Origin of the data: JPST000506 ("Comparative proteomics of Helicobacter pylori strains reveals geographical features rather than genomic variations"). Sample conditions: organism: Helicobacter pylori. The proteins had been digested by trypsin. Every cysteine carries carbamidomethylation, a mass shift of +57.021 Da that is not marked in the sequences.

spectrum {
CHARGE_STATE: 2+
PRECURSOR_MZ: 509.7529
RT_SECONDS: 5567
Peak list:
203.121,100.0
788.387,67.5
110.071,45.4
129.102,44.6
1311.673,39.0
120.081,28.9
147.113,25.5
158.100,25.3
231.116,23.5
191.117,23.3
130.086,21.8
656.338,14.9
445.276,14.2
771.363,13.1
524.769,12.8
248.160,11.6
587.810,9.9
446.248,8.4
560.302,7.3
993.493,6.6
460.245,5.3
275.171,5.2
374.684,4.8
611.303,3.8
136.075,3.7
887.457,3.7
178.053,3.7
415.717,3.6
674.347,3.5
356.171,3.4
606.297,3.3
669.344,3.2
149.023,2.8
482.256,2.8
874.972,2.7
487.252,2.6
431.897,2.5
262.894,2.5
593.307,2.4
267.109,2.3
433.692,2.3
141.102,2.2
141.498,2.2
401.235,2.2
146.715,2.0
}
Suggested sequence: MVNDNGLQK
Confidence in the match: highly likely, 95%
Also possible: nothing close
Formula: C41H71N13O15S
Precursor error: -0.1 ppm
Explained intensity: 54%
Cleavages seen: 6 of 8
Residues whose order the peaks leave open: D4-N5, G6-L7
Assignments: 203.121 (a(2)) | 788.387 (y(7)) | 129.102 (y(1)-H2O) | 147.113 (y(1)) | 231.116 (b(2)) | 130.086 (y(1)-NH3) | 656.338 (y(6)-H2O) | 445.276 (y(4)) | 771.363 (y(7)-NH3) | 275.171 (y(2)) | 887.457 (y(8)) | 674.347 (y(6))